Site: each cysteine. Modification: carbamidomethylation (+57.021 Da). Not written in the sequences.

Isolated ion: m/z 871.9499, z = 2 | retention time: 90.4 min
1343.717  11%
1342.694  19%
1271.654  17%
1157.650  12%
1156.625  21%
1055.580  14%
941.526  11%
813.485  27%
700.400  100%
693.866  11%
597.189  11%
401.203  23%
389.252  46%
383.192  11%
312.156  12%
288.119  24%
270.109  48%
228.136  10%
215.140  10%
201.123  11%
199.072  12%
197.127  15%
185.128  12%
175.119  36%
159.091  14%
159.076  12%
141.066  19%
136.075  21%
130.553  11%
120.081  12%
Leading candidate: ASELADTNQLPVDITR
Match probability: 99%
Close rivals: none in contention
Modified residues: none
Precursor mass error: +0.3 ppm
Backbone bonds with an ion: 11 of 15
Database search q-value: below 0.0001
From protein: Porphyrin biosynthesis protein (hemY, B4F1X0)
Residues: 144-159
Identified fragments: {"y6": 700.400, "b3-H2O": 270.109, "y3": 389.252, "y1": 175.119, "y7": 813.485, "b3": 288.119, "b4": 401.203, "y10": 1156.625, "b2-H2O": 141.066, "y12": 1342.694, "y11": 1271.654, "internal PV": 197.127, "y9": 1055.580, "b2": 159.076, "internal LA": 185.128, "internal PVD": 312.156, "y8": 941.526, "b4-H2O": 383.192, "internal IT": 215.140}

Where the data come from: Species in the dataset: Candida albicans and Proteus mirabilis HI4320. Conditions of this sample: strain: HI4320; medium: KBM cell culture medium; treatment: none (unconditioned medium); time: 5 h. Protease used: trypsin. Instrument for these spectra: Q Exactive HF.